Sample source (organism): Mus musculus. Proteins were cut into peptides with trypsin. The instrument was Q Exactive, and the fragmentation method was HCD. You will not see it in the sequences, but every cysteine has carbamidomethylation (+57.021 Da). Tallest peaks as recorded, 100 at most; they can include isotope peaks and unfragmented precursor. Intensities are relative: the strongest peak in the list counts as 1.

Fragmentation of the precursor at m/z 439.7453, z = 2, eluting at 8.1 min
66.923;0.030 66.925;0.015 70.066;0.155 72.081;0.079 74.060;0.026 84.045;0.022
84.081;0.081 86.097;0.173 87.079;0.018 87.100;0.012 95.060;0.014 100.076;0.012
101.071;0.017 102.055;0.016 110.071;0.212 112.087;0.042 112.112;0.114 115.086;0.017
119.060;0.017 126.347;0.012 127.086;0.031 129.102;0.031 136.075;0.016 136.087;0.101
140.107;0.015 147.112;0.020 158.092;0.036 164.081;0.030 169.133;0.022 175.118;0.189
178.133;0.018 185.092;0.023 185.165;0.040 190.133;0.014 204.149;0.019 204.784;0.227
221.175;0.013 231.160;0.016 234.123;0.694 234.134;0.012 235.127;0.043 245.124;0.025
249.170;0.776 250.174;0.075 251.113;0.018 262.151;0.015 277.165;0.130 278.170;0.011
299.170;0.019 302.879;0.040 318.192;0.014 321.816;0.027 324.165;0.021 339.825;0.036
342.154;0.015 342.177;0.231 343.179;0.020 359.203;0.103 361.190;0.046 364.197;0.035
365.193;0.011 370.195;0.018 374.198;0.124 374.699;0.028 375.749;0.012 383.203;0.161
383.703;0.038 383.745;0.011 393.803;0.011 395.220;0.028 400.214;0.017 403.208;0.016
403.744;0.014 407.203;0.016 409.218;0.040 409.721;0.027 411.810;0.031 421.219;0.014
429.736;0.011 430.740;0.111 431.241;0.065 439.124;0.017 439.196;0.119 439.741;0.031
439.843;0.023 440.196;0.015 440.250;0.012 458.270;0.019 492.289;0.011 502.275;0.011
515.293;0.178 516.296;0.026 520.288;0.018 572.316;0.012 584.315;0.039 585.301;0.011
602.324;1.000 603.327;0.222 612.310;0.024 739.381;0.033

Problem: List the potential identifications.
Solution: [+26.0157]-LHSGVPSR
Certainty: 85%
Lower-ranked matches: something else (15%)

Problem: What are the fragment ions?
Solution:
602.324 → y6+
249.170 → a2+
342.177 → y3-NH3+
603.327 → y6+ isotope
110.071 → H immonium
175.118 → y1+
515.293 → y5+
86.097 → L/I immonium
70.066 → P immonium
277.165 → b2+
112.112 → a1+
430.740 → precursor-H2O++
359.203 → y3+
72.081 → V immonium
250.174 → a2+ isotope
431.241 → precursor-H2O++ isotope
361.190 → y7-H2O++
112.087 → R-NH3 immonium
584.315 → y6-H2O+
158.092 → y1-NH3+
364.197 → b3+
739.381 → y7+
516.296 → y5+ isotope
245.124 → y2-NH3+
185.092 → int. PS
343.179 → y3-NH3+ isotope
458.270 → y4+
370.195 → y7++
520.288 → b5+
403.208 → b4-H2O+
140.107 → b1+
262.151 → y2+
421.219 → b4+
87.100 → L/I immonium isotope
585.301 → y6-NH3+
492.289 → a5+
278.170 → b2+ isotope
502.275 → b5-H2O+